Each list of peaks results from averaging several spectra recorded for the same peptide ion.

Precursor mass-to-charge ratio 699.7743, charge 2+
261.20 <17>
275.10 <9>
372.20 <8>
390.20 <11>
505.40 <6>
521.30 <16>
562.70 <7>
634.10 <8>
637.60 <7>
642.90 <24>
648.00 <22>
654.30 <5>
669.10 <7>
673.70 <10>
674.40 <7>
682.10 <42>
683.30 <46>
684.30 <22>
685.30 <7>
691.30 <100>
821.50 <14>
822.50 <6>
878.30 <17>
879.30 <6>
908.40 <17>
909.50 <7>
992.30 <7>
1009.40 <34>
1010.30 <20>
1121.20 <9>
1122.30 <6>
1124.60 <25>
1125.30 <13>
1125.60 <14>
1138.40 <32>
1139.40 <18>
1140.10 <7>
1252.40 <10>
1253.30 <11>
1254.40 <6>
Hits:
#1 NC[+57.0215]DTSHYMENK [99%]
Molecular formula: C55H83N17O22S2
Calculated mass: 1397.5340 Da
Explained intensity: 47%
Backbone bonds with an ion: 8 of 10
Protein: D-amino acid dehydrogenase (dadA, P0A6J5)
Location: 95-105
Protein's organism: Escherichia coli
Order not fixed by the main ion series: D3-T4, M8-E9
Interpreted peaks: 261.20 [y(2)], 521.30 [y(4)], 684.30 [y(5)], 821.50 [y(6)], 908.40 [y(7)], 1124.60 [y(9)], 562.70 [y(9)(2+)], 642.90 [y(10)(2+)], 275.10 [b(2)], 878.30 [b(7)], 1138.40 [b(9)], 1252.40 [b(10)], 992.30 [b(8)-NH3], 372.20 [y(3)-H2O or b(3)-H2O], 390.20 [y(3) or b(3)], 1009.40 [y(8) or b(8)], 685.30 [y(5) M+1], 822.50 [y(6) M+1], 879.30 [b(7) M+1], 909.50 [y(7) M+1], 1139.40 [b(9) M+1]

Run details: Sample from Escherichia coli. Fragmentation was done with CID. Low-resolution MS/MS; allow 0.5 m/z on fragment masses.